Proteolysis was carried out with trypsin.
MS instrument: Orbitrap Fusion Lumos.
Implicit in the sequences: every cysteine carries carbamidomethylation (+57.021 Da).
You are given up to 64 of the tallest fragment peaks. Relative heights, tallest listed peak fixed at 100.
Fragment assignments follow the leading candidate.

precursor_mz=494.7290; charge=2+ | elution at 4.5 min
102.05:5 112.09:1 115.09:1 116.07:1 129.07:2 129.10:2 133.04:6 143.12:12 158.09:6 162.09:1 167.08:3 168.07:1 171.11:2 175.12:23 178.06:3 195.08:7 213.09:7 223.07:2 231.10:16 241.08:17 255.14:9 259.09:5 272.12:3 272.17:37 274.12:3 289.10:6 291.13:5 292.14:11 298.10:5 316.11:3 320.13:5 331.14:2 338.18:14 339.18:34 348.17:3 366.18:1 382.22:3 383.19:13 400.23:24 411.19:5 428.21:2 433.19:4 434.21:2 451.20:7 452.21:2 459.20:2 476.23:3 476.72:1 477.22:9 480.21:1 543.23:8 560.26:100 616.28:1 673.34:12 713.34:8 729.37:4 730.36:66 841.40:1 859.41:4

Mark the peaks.
y1 +R 175.12
y2 +P 272.17
y3 +Q 400.23
y4 +C 560.26
y5 +L 673.34
y6 +G 730.36
y7 +E 859.41
b2 +EE 259.09
b3 +G 316.11
y1-NH3 158.09
y2-NH3 255.14
y3-H2O 382.22
y4-NH3 543.23
y4-NH3²⁺ 272.12
y6-NH3 713.34
y7-H2O 841.40
b2-H2O 241.08
b3-H2O 298.10
b4-H2O 411.19
a1 102.05
a2 231.10
internal-GL-CO 143.12
internal-GL 171.11
internal-CQ 289.10
internal-GLC 331.14
internal-GLCQ 459.20
imm. R-NH3 112.09
imm. C(cam) 133.04

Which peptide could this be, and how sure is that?
EEGLCQPR - secure

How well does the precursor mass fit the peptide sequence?
Error -0.9 ppm vs. calculated m/z 494.7295.

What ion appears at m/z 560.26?
Peak at m/z 560.26, assigned y4: the last 4 residues (CQPR), charge 1+.